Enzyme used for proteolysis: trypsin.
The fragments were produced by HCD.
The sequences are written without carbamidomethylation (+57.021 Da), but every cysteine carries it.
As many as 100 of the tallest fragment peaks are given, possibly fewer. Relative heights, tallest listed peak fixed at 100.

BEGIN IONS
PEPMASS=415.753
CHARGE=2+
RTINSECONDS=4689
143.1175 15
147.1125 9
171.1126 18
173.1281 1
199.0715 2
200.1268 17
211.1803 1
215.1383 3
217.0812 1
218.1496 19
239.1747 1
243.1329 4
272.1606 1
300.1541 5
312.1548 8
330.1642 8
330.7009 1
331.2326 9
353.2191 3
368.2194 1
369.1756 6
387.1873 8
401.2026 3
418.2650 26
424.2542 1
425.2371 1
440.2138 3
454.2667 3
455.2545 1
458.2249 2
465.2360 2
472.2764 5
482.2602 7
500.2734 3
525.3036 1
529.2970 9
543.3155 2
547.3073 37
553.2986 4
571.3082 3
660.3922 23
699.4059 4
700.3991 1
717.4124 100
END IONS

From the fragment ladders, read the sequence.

The uncharged mass of the precursor at m/z 415.753 (2+) is 829.491 Da.

Stepping through the y ions from the C-terminus, beginning from water plus a proton (19.018):
y1 147.1125: +128.0947 = K
y2 218.1496: +71.0371 = A
y3 331.2326: +113.0830 = L/I
y4 418.2650: +87.0324 = S
y5 547.3073: +129.0423 = E
y6 660.3922: +113.0849 = L/I
y7 717.4124: +57.0202 = G
Delta (MH+ - last y): 113.09 = L/I

b ladder, read from the N-terminal end, beginning with a proton (1.007):
b2 171.1126: +170.1053 = a gap that fits A + V, or G + L/I (order open)
b ion 500.2734: +329.1608 = an unread stretch
Last b ion to MH+ minus water: 312.21 = maybe R + R

Match: LGIESLAK, calculated mass 829.491 Da. These steps cannot tell L from I.

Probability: 99%
Peak labels: 147.1125 y1, 218.1496 y2, 331.2326 y3, 418.2650 y4, 547.3073 y5, 660.3922 y6, 330.7009 y6++, 717.4124 y7, 171.1126 b2, 500.2734 b5, 529.2970 y5-H2O, 699.4059 y7-H2O, 482.2602 b5-H2O, 143.1175 a2, 472.2764 a5, 199.0715 ES-H2O internal, 215.1383 IE-CO internal, 217.0812 ES internal, 243.1329 IE internal, 272.1606 SLA internal, 300.1541 GIE internal, 312.1548 IES-H2O internal, 330.1642 IES internal, 387.1873 GIES internal, 401.2026 ESLA internal